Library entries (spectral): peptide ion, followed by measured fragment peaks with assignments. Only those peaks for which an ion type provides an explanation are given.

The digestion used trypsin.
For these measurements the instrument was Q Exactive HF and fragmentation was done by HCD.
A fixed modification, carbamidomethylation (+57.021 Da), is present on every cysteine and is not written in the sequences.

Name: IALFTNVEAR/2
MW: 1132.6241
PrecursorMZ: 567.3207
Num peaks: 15
120.081 223 immonium F
157.133 485 a2+
175.120 254 y1+
185.129 809 b2+
233.166 224 int(LF-CO)
246.157 123 y2+
261.160 92 int(LF)
298.214 168 b3+
474.273 85 y4+
588.310 322 y5+
689.357 792 y6+
819.414 89 y7-NH3+
836.430 999 y7+
949.504 656 y8+
1020.547 315 y9+
Match confidence: 0.99